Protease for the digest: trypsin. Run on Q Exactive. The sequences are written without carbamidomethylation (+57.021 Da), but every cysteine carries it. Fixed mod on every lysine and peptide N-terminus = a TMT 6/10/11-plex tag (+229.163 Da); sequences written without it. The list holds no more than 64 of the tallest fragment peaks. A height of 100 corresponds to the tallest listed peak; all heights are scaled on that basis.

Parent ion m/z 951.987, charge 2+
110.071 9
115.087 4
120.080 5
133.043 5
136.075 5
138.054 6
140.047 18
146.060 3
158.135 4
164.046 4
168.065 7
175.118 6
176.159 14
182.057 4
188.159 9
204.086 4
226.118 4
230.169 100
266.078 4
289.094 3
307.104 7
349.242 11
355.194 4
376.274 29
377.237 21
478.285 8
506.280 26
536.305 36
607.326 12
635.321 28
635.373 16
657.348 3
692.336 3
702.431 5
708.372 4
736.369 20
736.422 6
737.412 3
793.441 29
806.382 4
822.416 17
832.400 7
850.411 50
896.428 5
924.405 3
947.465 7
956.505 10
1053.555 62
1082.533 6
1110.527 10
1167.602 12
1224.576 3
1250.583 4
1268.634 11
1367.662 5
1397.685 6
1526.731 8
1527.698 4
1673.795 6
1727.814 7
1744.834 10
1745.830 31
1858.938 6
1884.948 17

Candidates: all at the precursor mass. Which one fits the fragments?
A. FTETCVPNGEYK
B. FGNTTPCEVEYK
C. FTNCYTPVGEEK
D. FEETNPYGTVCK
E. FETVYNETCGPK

Candidate D: FEETNPYGTVCK.

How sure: 99%
Peak identities: imm F (120.080); imm C(cam) (133.043); imm Y (136.075); tag ion (230.169); a1 (349.242); y1 (376.274); b1 (377.237); a2 (478.285); b2 (506.280); y2 (536.305); a3 (607.326); b3 (635.321); y3 (635.373); a4 (708.372); b4 (736.369); y4 (736.422); y5 (793.441); a5 (822.416); b5-18 (832.400); b5 (850.411); b6 (947.465); y6 (956.505); y7 (1053.555); a7 (1082.533); b7 (1110.527); y8 (1167.602); b9-18 (1250.583); b10 (1367.662); y10 (1397.685); y11 (1526.731); b11 (1527.698)